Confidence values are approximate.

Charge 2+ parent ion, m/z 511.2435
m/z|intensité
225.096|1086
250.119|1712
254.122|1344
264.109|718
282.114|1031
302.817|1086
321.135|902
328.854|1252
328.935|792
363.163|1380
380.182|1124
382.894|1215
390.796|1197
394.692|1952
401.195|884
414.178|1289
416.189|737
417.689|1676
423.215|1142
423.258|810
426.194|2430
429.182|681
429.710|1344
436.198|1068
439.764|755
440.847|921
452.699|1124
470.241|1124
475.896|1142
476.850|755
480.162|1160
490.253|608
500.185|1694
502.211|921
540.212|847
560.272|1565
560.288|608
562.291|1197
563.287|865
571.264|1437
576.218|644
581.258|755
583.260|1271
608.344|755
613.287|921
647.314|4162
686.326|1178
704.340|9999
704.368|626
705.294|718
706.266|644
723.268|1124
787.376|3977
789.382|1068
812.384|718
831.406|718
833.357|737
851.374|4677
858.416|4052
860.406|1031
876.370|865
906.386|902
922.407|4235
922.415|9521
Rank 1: VAM(ox)GSHFEK
P(correct): 0.99
Runners-up: none
Modifications: oxidation on M3
Share of listed intensity explained: 40%
Bond coverage: 5 of 8
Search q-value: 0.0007
Neutral mass: 1020.472 Da
Marked peaks: y4 (560.288) | y5 (647.314) | y6 (704.340) | y7 (851.374) | y7++ (426.194) | y8 (922.407) | y6-H2O (686.326) | y7-CH4SO (787.376) | y7-H2O (833.357) | y8-CH4SO (858.416) | y8-H2O++ (452.699) | b6-H2O (581.258) | b8-H2O++ (429.182) | int. HFE (414.178)

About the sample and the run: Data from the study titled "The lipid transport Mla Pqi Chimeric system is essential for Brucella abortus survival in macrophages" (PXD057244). The sample under study is from Brucella abortus. The protease used was trypsin. MS/MS acquired on timsTOF Pro.